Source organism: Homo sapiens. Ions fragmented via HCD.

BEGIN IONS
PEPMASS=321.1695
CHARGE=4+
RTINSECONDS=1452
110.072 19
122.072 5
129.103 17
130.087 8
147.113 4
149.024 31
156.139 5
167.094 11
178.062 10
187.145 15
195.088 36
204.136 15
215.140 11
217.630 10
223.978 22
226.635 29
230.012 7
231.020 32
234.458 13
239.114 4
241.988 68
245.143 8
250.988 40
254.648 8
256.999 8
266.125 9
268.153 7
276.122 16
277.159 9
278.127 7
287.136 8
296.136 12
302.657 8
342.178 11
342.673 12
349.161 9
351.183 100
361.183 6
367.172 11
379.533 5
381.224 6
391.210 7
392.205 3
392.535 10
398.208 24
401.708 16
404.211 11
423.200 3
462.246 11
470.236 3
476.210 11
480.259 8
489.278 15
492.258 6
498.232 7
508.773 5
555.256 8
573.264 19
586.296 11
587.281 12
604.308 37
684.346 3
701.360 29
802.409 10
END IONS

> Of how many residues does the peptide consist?
Its length is 12 residues.

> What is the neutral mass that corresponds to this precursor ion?
(m/z − 1.00728) × 4 = 1280.649 Da.

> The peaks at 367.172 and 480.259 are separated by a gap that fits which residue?
It works out to 113.087, which fits leucine or isoleucine (L/I) (residue mass 113.084).

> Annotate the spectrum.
{"147.113": "y1 +K", "204.136": "y2 +G", "167.094": "y3++ +E", "489.278": "y4 +R", "245.143": "y4++", "604.308": "y5 +D", "302.657": "y5++", "701.360": "y6 +P", "351.183": "y6++", "234.458": "y6+++", "802.409": "y7 +T", "401.708": "y7++", "508.773": "y9++ +TL", "404.211": "y11+++ +GH", "266.125": "b3 +AGH", "367.172": "b4 +T", "480.259": "b5 +L", "129.103": "y1-H2O", "130.087": "y1-NH3", "586.296": "y5-H2O", "587.281": "y5-NH3", "342.178": "y6-H2O++", "342.673": "y6-NH3++", "349.161": "b4-H2O", "462.246": "b5-H2O", "187.145": "internal TL-CO", "195.088": "internal GH", "215.140": "internal TL", "239.114": "internal HT", "278.127": "internal GHT-H2O", "296.136": "internal GHT", "470.236": "internal TPDR", "498.232": "internal PDRE", "555.256": "internal PDREG", "110.072": "imm(H)"}

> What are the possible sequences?
AGHTLTPDREGK [0.99]

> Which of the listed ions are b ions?
b3, b4 and b5.

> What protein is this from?
Guanine nucleotide exchange factor for Rab-3A (RAB3IL1, Q8TBN0), residues 207 to 218.

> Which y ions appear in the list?
y1, y2, y3, y4, y5, y6, y7, y9 and y11.

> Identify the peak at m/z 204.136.
What appears at m/z 204.136 is y2, namely the last 2 residues (GK), charge 1+.